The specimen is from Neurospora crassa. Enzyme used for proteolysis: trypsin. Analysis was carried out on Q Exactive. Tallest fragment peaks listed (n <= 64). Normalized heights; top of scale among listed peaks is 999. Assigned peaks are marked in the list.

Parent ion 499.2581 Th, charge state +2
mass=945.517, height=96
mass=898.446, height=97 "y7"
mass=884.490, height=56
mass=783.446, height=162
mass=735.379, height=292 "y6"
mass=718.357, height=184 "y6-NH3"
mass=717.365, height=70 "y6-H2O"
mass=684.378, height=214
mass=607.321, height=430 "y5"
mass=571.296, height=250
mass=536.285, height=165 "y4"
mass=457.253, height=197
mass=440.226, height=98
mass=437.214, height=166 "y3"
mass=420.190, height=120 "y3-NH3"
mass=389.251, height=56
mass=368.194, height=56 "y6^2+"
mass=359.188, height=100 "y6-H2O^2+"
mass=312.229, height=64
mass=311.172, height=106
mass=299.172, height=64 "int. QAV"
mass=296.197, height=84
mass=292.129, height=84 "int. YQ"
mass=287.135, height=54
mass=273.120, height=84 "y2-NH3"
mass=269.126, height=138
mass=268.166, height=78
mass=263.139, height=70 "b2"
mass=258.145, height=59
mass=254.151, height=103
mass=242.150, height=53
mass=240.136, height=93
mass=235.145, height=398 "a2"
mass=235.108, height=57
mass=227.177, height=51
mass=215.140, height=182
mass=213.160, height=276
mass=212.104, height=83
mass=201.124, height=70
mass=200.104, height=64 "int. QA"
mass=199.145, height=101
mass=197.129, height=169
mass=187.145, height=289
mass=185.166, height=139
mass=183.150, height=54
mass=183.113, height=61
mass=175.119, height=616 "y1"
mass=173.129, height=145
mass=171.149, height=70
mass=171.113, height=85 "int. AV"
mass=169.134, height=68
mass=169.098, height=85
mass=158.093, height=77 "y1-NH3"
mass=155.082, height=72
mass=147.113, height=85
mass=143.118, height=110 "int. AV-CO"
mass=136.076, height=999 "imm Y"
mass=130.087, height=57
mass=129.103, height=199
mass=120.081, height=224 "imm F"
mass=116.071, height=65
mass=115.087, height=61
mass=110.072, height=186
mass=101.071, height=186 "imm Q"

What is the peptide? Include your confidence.
VYQAVFDR
Probability: 0.99
Also possible: none